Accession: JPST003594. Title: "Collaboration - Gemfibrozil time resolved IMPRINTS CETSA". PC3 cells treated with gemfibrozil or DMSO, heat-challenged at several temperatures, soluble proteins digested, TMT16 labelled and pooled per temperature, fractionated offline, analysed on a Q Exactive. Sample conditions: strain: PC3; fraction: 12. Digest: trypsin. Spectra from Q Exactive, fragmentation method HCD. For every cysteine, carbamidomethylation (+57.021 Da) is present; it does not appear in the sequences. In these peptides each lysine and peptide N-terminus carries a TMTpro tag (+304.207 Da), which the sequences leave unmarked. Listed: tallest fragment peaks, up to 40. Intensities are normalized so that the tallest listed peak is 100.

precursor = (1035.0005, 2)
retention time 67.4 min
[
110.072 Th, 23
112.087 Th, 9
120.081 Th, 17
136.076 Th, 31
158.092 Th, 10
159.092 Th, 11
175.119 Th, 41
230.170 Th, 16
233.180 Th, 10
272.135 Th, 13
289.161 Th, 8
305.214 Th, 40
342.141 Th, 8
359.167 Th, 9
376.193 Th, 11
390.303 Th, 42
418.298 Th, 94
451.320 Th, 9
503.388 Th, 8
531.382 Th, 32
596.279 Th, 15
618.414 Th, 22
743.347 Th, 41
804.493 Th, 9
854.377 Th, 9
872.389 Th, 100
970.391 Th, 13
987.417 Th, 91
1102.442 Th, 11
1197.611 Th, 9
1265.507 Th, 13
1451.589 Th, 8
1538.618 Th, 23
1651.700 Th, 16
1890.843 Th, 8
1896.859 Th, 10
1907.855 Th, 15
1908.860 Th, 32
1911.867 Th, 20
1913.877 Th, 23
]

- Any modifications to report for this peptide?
  Yes, report deamidation on N7.

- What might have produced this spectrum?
  LISWYDN(+0.98)EFGYSNR
Probability correct: 99%
Not ruled out: none close

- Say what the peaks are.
  112.087	immonium R-NH3
120.081	immonium F
136.076	immonium Y
158.092	y1-NH3
159.092	immonium W
175.119	y1
272.135	y2-NH3
289.161	y2
305.214	tag ion
359.167	y3-NH3
376.193	y3
390.303	a1
418.298	b1
503.388	a2
531.382	b2
596.279	y5
618.414	b3
743.347	y6
804.493	b4
854.377	y7-H2O
872.389	y7
970.391	y8-NH3
987.417	y8
1102.442	y9
1197.611	b7
1265.507	y10
1451.589	y11
1538.618	y12
1651.700	y13

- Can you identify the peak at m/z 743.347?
  m/z 743.347 is labelled y6, which refers to the last 6 residues (FGYSNR), charge 1+.

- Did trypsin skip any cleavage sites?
  None present.

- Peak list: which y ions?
  y1, y2, y3, y5, y6, y7, y8, y9, y10, y11, y12 and y13.

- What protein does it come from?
  Glyceraldehyde-3-phosphate dehydrogenase (GAPDH, P04406), residues 310 to 323.